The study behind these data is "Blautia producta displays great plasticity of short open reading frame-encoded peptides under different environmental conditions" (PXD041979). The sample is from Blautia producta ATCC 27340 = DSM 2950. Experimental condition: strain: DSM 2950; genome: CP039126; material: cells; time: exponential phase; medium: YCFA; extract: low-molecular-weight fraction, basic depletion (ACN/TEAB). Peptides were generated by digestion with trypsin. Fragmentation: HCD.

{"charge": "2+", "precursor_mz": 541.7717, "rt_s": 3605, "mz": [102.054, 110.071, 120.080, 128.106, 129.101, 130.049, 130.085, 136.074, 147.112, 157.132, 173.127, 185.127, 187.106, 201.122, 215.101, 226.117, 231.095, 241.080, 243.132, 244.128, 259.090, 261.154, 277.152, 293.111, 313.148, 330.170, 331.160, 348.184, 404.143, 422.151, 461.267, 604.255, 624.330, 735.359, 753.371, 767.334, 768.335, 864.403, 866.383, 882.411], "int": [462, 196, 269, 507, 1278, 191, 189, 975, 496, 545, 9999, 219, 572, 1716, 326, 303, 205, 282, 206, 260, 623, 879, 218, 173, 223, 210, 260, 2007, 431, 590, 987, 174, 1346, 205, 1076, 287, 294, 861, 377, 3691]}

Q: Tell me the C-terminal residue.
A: Lysine [K].

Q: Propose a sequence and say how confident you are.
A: SIEEYLSNK
Confidence: 99%

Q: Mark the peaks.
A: 147.112 y1, 261.154 y2, 348.184 y3, 461.267 y4, 624.330 y5, 753.371 y6, 882.411 y7, 201.122 b2, 129.101 y1-H2O, 130.085 y1-NH3, 244.128 y2-NH3, 331.160 y3-NH3, 864.403 y7-H2O, 604.255 b5-H2O, 173.127 a2, 231.095 internal-EE-CO, 241.080 internal-EE-H2O, 243.132 internal-IE, 259.090 internal-EE, 277.152 internal-YL, 293.111 internal-EY, 404.143 internal-EEY-H2O, 422.151 internal-EEY, 102.054 immonium E, 136.074 immonium Y

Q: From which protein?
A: HPr family phosphocarrier protein (GXM18_19825, A0ABX6JFW6), residues 76 to 84.

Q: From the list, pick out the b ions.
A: b2.